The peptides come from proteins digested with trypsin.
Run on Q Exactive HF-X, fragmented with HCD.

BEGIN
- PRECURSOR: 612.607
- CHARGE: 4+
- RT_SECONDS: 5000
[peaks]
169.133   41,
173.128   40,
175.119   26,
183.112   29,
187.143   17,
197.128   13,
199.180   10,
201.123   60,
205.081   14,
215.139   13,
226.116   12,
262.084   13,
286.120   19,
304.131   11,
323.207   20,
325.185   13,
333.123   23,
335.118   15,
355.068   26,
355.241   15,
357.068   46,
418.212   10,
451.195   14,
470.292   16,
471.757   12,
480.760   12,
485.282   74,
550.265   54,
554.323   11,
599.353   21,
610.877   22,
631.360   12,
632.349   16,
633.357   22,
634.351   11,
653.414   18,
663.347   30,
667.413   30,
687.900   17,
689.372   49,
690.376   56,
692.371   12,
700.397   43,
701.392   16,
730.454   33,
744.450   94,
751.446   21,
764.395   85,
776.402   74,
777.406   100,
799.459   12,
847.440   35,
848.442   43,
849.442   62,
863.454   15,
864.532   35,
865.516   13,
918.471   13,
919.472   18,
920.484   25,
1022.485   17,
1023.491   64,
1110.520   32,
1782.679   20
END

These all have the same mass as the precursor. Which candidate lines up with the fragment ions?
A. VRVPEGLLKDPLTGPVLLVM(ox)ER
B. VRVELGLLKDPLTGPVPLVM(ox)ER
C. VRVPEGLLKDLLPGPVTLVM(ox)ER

C: VRVPEGLLKDLLPGPVTLVM(ox)ER. Matched b and y ions per candidate: 8 for A, 7 for B and 14 for C.

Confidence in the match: secure, 99%
Peak annotations: 175.12 y1, 355.24 b3, 451.20 y3, 470.29 int LLKD, 471.76 y8-H2O++, 480.76 y8++, 550.27 y4, 554.32 b10++, 599.35 y5-CH4SO, 610.88 b11++, 663.35 y5, 667.41 b12++, 700.40 y6-CH4SO, 744.45 b14++, 751.45 b7, 764.40 y6, 863.45 y7, 864.53 b8